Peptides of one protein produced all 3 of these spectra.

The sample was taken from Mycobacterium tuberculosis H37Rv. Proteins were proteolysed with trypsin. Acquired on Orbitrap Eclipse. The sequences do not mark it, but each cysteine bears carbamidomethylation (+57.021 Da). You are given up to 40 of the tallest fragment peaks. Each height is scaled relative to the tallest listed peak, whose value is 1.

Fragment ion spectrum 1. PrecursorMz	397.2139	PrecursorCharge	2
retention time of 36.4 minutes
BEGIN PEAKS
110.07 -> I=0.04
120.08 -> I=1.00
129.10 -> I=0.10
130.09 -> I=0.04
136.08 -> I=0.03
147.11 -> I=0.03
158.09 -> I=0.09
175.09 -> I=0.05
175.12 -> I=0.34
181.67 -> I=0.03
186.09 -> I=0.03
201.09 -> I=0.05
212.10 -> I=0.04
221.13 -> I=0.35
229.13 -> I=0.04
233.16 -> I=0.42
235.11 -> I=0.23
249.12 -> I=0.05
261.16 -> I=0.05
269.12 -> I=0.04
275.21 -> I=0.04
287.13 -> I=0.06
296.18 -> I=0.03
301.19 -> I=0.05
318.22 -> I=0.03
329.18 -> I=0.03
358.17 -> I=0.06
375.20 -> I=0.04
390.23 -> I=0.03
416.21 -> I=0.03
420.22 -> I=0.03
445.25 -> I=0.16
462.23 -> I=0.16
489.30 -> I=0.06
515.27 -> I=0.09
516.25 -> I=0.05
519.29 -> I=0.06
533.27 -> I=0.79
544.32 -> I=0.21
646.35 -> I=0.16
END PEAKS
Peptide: FLASAER
Reliability: confident
Ions assigned:
* 120.08 = Imm-F
* 533.27 = y5
* 233.16 = a2
* 175.12 = y1
* 646.35 = y6
* 462.23 = y4
* 158.09 = y1-NH3
* 287.13 = y2-NH3
* 358.17 = y3-NH3
* 516.25 = y5-NH3
* 201.09 = internal-AE
* 261.16 = b2
* 375.20 = y3

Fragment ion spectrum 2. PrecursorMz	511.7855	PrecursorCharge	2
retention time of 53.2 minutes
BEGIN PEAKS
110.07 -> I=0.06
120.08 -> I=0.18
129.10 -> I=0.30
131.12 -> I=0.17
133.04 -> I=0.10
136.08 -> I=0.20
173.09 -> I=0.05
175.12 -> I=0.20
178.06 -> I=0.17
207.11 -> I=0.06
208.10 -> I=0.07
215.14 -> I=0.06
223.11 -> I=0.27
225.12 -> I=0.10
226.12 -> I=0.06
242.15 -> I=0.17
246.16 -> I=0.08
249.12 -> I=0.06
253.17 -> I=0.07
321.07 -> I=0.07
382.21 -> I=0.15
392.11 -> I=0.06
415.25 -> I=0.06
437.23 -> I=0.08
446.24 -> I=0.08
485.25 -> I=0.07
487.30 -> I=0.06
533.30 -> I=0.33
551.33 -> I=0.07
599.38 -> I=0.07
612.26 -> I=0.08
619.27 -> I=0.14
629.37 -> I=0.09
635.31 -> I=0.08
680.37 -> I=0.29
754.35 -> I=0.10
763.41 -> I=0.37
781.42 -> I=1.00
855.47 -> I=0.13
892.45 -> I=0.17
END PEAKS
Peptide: LQTFGTVTR
Reliability: confident
Ions assigned:
* 781.42 = y7
* 763.41 = y7-H2O
* 533.30 = y5
* 680.37 = y6
* 175.12 = y1
* 120.08 = Imm-F
* 242.15 = b2
* 892.45 = y8-NH3
* 382.21 = y7-H2O++
* 225.12 = b2-NH3
* 446.24 = y8-H2O++
* 249.12 = internal-TF

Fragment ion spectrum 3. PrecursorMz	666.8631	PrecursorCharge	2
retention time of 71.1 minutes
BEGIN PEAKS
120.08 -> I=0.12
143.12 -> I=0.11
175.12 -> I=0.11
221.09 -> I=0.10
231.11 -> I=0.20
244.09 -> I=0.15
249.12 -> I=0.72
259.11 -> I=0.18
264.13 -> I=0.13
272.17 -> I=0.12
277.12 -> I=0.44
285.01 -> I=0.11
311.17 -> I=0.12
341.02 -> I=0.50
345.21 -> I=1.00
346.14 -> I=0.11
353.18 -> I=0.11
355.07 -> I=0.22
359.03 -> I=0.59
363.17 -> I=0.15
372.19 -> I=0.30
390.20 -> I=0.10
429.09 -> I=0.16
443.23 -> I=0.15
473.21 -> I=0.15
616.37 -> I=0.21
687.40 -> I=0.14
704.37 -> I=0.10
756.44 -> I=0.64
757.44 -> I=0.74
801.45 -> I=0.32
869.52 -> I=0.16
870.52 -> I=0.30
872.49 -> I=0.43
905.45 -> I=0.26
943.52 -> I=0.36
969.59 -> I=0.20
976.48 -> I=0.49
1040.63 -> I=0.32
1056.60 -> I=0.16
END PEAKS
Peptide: EFLAANAASIPTK
Reliability: confident
Ions assigned:
* 345.21 = y3
* 249.12 = a2
* 277.12 = b2
* 872.49 = y9
* 943.52 = y10
* 801.45 = y8
* 372.19 = b3-H2O
* 616.37 = y6
* 259.11 = b2-H2O
* 1056.60 = y11
* 443.23 = b4-H2O
* 687.40 = y7
* 120.08 = Imm-F
* 390.20 = b3

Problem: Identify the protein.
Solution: Probable acyl-CoA dehydrogenase FadE31 (fadE31, I6YGH7).

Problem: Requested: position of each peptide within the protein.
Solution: EFLAANAASIPTK (18-30), FLASAER (254-260), LQTFGTVTR (290-298).

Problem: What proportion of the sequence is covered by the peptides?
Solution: Sequence coverage: 29/377 residues, 8%.